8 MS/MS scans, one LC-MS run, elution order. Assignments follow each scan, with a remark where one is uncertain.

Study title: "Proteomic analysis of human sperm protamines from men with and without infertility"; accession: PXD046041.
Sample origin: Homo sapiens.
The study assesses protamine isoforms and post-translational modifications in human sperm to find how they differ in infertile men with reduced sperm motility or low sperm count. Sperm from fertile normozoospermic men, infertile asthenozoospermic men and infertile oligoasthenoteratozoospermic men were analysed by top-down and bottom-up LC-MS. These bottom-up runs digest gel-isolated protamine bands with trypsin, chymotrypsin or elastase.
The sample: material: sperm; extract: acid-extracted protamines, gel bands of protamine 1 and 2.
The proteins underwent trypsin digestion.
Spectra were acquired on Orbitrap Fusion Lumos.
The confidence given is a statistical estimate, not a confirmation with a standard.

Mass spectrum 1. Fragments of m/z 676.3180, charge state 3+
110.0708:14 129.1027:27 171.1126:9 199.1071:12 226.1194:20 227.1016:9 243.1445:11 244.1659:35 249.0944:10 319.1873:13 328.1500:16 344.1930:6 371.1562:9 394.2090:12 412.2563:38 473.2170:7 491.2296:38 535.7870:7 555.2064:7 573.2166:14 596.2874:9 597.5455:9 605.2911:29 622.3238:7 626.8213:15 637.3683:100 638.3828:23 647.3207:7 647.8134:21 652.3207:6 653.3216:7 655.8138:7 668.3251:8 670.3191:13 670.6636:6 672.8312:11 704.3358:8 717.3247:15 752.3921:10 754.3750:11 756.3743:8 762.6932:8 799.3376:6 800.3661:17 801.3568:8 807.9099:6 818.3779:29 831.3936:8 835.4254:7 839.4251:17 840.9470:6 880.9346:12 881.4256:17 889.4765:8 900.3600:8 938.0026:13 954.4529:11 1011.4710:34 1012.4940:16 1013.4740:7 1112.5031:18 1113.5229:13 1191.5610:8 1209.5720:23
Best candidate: NKTM[+15.9949]PETPTGDSDPQPAPK (confidence 0.99)
Peak identities: 637.3683: y6, 491.2296: b4, 412.2563: y4, 244.1659: y2, 1011.4710: y10, 605.2911: y12^2, 818.3779: b7, 129.1027: y1-H2O, 1209.5720: y12, 226.1194: b2-NH3, 839.4251: y8, 800.3661: b7-H2O, 328.1500: internal PET, 717.3247: b6, 573.2166: internal PTGDSD, 319.1873: y6^2, 670.3191: parent-H2O^3, 199.1071: internal TP, 394.2090: internal PQPA, 954.4529: y9, 243.1445: b2, 754.3750: b7-CH4SO, 752.3921: y7, 171.1126: internal TP-CO, 371.1562: internal PTGD, 596.2874: y12-H2O^2, 227.1016: internal PE, 1191.5610: y12-H2O, 655.8138: y13^2, 653.3216: b6-CH4SO, 473.2170: b4-H2O, 799.3376: b15-H2O^2, 344.1930: b3

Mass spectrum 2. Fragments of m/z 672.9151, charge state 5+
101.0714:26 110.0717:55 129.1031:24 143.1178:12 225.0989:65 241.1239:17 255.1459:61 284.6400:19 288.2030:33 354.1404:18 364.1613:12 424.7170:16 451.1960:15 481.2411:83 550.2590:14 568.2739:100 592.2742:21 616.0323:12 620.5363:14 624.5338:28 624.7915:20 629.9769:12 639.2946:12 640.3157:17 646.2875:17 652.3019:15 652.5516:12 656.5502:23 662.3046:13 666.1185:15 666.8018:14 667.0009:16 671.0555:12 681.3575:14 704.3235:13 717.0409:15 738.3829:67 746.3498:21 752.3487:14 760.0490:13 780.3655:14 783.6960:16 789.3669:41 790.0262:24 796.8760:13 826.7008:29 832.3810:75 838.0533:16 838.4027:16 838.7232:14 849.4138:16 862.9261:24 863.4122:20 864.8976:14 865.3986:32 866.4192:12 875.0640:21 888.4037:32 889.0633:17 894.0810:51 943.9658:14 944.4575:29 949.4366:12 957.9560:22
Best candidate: SHEVYRQQLHGQEQGHHGQEEQGLSPEHV (confidence 0.90)
Peak identities: 568.2739: y5, 481.2411: y4, 832.3810: b21^3, 738.3829: y7, 225.0989: b2, 255.1459: y2, 110.0717: imm. H, 894.0810: b23^3, 789.3669: b20^3, 101.0714: imm. Q, 957.9560: b16^2, 875.0640: b22^3, 746.3498: b19^3, 284.6400: y5^2, 354.1404: b3, 241.1239: y4^2, 849.4138: y8-NH3, 424.7170: y8-H2O^2, 451.1960: internal SPEH, 550.2590: y5-H2O, 681.3575: y6, 796.8760: b13^2, 949.4366: y17^2, 364.1613: internal PEH

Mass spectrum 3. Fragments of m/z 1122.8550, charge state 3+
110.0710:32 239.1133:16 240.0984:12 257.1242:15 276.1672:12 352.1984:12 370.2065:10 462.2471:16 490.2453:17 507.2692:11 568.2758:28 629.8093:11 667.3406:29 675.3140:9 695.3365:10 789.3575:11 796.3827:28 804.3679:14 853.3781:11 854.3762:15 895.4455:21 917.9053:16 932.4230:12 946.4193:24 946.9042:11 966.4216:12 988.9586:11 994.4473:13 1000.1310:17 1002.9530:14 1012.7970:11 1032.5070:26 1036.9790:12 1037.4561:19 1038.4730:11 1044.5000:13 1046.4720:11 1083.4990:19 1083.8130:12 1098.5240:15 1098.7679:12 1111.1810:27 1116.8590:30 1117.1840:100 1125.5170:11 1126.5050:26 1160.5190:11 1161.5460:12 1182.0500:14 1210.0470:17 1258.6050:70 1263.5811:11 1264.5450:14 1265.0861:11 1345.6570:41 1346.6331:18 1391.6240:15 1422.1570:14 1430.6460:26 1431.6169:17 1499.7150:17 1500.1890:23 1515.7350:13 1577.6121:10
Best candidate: QQLHGQEQGHHGQEEQGLSPEHVEVYERT (confidence 0.90)
Peak identities: 1117.1840: parent-NH3^3, 1258.6050: y10, 1345.6570: y11, 110.0710: imm. H, 1116.8590: parent-H2O^3, 667.3406: y5, 568.2758: y4, 796.3827: y6, 1032.5070: y8, 1126.5050: b10-NH3, 1430.6460: y25^2, 946.4193: b17-NH3^2, 895.4455: y7, 490.2453: b4-NH3, 239.1133: b2-H2O, 917.9053: b16-NH3^2, 257.1242: b2, 1391.6240: b25-NH3^2, 804.3679: b7-NH3, 1002.9530: b18-NH3^2, 1422.1570: y25-NH3^2, 1515.7350: y13, 276.1672: y2, 240.0984: b2-NH3, 932.4230: b8-NH3, 352.1984: b3-H2O, 1161.5460: y9, 853.3781: b15-H2O^2, 1265.0861: y22-NH3^2, 629.8093: y10^2, 789.3575: b14-NH3^2, 1046.4720: b19-NH3^2, 1263.5811: b11-NH3, 507.2692: b4, 1125.5170: b10-H2O, 370.2065: b3, 675.3140: b6-NH3

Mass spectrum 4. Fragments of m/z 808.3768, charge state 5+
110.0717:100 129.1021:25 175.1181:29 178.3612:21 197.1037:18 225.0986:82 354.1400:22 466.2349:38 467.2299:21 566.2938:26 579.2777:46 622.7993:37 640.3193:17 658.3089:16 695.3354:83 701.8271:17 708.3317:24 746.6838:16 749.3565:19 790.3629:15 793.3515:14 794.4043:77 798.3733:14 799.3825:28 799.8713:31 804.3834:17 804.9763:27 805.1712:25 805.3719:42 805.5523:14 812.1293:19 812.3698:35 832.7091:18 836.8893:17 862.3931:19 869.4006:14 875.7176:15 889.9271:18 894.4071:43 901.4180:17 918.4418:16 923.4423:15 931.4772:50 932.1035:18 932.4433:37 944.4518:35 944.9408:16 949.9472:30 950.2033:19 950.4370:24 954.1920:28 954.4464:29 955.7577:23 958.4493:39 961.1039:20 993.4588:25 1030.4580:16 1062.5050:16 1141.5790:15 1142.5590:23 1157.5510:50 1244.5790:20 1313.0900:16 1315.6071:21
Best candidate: SHEVYRQ[+0.9840]QLHGQEQGHHGQEEQGLSPEHVEVYER (confidence 0.55) / SHEVYRQQ[+0.9840]LHGQEQGHHGQEEQGLSPEHVEVYER (confidence 0.25)
Peak identities (best match): 110.0717: imm. H, 695.3354: y5, 225.0986: b2, 794.4043: y6, 931.4772: y7, 1157.5510: y9, 579.2777: y9^2, 894.4071: b23^3, 805.3719: parent-NH3^5 2nd isotope, 958.4493: b16^2, 466.2349: y7^2, 622.7993: y10^2, 932.4433: b24^3 isotope, 949.9472: b16-NH3^2, 175.1181: y1, 804.9763: parent-NH3^5, 566.2938: y4, 805.1712: parent-NH3^5 isotope, 993.4588: y17^2, 708.3317: y18^3, 1142.5590: b9, 354.1400: b3, 467.2299: y3, 961.1039: b25^3, 1244.5790: y10, 889.9271: b15^2, 832.7091: b21^3, 932.1035: b24^3, 197.1037: a2, 901.4180: b7, 640.3193: b10^2, 746.6838: b19^3

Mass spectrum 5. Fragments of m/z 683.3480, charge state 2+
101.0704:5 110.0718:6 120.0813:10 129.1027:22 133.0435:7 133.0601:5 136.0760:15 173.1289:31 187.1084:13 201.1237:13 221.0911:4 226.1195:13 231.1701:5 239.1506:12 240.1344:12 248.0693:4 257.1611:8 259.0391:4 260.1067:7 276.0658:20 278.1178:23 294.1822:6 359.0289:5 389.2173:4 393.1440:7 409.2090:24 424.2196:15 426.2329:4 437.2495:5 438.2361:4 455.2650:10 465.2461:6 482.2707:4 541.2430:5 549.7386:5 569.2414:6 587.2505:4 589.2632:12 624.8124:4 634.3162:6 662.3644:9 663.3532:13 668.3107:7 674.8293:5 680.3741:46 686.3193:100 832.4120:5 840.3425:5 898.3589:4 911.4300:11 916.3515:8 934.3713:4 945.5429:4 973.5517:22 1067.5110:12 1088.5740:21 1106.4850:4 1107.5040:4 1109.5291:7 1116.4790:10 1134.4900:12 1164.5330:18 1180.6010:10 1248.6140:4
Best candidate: KQPTPQPPVDC[+57.0215]V (confidence 0.99)
Peak identities: 686.3193: y6, 680.3741: b6, 409.2090: internal PPVD, 278.1178: y2, 973.5517: b9, 1088.5740: b10, 276.0658: internal DC[+57.0215], 424.2196: internal QPTP, 226.1195: internal QP, 663.3532: b6-NH3, 239.1506: b2-H2O, 240.1344: b2-NH3, 589.2632: y5, 911.4300: y8, 455.2650: b4, 662.3644: b6-H2O, 257.1611: b2, 260.1067: y2-H2O, 393.1440: y3, 133.0435: imm. C(cam), 1109.5291: y10, 668.3107: y6-H2O, 294.1822: internal PPV, 569.2414: internal PPVDC[+57.0215], 634.3162: internal PQPPVD, 437.2495: b4-H2O, 101.0704: imm. Q, 674.8293: parent-NH3^2, 438.2361: b4-NH3, 248.0693: internal DC[+57.0215]-CO, 389.2173: b7^2, 624.8124: b11^2, 1248.6140: b11

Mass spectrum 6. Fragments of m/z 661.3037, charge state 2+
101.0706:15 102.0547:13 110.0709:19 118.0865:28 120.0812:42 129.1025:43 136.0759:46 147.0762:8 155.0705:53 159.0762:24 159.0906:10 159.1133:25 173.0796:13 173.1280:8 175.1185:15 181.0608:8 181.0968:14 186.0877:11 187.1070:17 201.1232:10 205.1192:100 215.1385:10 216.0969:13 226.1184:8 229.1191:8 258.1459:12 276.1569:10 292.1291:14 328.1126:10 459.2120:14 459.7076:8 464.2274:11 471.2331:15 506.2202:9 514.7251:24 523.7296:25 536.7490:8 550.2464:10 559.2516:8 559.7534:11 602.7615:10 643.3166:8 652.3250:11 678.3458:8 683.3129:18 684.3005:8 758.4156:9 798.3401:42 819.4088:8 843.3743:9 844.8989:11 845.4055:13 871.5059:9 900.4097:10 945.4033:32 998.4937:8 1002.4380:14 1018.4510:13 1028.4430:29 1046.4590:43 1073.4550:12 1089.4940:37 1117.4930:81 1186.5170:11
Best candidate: GQERPDDFTASV (confidence 0.99)
Peak identities: 205.1192: y2, 1117.4930: b10, 1046.4590: b9, 798.3401: b7, 120.0812: imm. F, 1089.4940: a10, 945.4033: b8, 1028.4430: b9-H2O, 118.0865: y1, 523.7296: b9^2, 514.7251: b9-H2O^2, 159.0762: internal AS, 683.3129: b6, 187.1070: y2-H2O, 101.0706: imm. Q, 471.2331: b4, 102.0547: imm. E, 258.1459: y3-H2O, 186.0877: b2, 1186.5170: b11-H2O, 328.1126: internal PDD, 550.2464: b10-H2O^2, 602.7615: b11^2, 276.1569: y3, 559.2516: b10^2

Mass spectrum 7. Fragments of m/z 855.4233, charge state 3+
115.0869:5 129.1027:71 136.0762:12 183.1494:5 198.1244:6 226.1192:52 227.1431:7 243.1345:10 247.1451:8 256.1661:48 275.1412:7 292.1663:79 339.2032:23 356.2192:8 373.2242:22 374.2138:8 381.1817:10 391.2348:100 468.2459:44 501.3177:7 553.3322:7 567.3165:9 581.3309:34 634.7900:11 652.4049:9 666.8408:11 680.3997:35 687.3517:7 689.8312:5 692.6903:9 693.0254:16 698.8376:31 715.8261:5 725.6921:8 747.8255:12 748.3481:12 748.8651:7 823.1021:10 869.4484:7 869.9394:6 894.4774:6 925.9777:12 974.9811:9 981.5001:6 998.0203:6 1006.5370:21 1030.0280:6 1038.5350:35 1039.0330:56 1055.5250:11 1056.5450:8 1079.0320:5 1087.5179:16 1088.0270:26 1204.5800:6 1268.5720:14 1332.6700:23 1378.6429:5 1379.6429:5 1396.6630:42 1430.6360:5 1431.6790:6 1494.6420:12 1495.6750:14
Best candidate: YKVPQLEIVPNS[+79.9663]AEERLHSM[+15.9949]K (confidence 0.65) / YKVPQLEIVPNSAEERLHS[+79.9663]M[+15.9949]K (confidence 0.15)
Peak identities (best match): 391.2348: b3, 292.1663: b2, 129.1027: y1-H2O, 1039.0330: y18-H3PO4^2 isotope, 468.2459: internal PQLE, 1396.6630: y12-H3PO4, 680.3997: internal PQLEIV, 1038.5350: y18-H3PO4^2, 581.3309: internal PQLEI, 698.8376: y12-H3PO4^2, 1088.0270: y18^2 isotope, 339.2032: internal PQL, 373.2242: b3-H2O, 1087.5179: y18^2, 747.8255: y12^2, 1494.6420: y12, 136.0762: imm. Y, 925.9777: y16-H3PO4^2, 1055.5250: y18-CH4SO^2, 381.1817: y3, 356.2192: internal LEI, 275.1412: b2-NH3, 715.8261: y12-CH4SO^2, 1430.6360: y12-CH4SO

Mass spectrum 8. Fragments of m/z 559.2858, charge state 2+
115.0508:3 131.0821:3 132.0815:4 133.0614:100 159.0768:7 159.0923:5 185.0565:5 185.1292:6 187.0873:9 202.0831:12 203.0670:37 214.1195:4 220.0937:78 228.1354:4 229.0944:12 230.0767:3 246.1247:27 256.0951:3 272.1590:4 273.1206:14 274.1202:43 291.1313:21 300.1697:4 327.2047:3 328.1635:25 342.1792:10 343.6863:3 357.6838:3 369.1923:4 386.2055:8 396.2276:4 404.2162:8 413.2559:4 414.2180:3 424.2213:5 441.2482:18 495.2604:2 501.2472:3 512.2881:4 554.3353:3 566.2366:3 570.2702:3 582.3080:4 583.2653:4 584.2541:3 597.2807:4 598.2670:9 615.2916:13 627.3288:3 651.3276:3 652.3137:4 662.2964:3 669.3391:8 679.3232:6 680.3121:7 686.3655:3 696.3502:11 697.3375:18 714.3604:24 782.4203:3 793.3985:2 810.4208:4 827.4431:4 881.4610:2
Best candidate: SWINNVIASN (confidence 0.99)
Peak identities: 133.0614: y1, 220.0937: y2, 274.1202: b2, 203.0670: y2-NH3, 246.1247: a2, 328.1635: internal NNV, 714.3604: b6, 291.1313: y3, 441.2482: internal INNV, 697.3375: b6-NH3, 273.1206: y3-H2O, 615.2916: b5, 202.0831: y2-H2O, 229.0944: internal NN, 696.3502: b6-H2O, 342.1792: internal INN, 598.2670: b5-NH3, 404.2162: y4, 386.2055: y4-H2O, 159.0768: internal AS, 185.1292: internal IA, 159.0923: imm. W, 597.2807: b5-H2O, 214.1195: internal NV, 300.1697: internal WI, 810.4208: b7-NH3, 369.1923: b3-H2O, 228.1354: internal IN, 827.4431: b7, 686.3655: a6, 327.2047: internal NVI, 115.0508: y1-H2O, 501.2472: b4, 414.2180: internal WIN, 131.0821: internal AS-CO, 881.4610: b8-NH3